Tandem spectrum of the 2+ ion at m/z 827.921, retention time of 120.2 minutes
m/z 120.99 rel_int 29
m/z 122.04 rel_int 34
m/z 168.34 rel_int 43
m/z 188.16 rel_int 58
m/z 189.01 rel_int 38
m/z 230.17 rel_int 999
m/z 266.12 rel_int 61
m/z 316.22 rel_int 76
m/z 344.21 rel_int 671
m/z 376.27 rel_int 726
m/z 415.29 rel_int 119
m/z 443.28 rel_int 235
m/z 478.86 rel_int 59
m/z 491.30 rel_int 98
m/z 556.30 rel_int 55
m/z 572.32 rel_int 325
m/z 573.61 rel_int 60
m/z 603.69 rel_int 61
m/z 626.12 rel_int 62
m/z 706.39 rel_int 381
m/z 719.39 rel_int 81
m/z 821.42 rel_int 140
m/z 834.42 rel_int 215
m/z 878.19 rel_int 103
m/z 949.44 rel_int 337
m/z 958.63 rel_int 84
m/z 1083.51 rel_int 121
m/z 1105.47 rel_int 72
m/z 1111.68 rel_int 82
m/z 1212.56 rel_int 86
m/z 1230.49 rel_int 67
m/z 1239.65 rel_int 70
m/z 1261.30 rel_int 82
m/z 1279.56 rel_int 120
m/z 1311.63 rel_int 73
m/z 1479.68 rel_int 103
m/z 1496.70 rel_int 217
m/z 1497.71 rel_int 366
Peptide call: [+229.1629]-NVEFDDSQDK[+229.1629] [0.99]
Intensity explained: 73%
Bonds covered: 8 of 9
Taxon: Homo sapiens
Neutral mass: 1653.827 Da
Cleavage: one end was not made by the enzyme
Order taken from the database: S7-Q8
Peak identities:
230.17,tag ion
316.22,a1
344.21,b1
376.27,y1
415.29,a2
443.28,b2
491.30,y2
572.32,b3
706.39,y4
719.39,b4
821.42,y5
834.42,b5
949.44,b6
1083.51,y7
1212.56,y8
1279.56,b9
1311.63,y9

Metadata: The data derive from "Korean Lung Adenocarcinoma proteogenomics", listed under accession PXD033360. Origin (species): Homo sapiens. Enzymatic digestion was performed using trypsin. The measurements used Q Exactive as the mass spectrometer and HCD for fragmentation.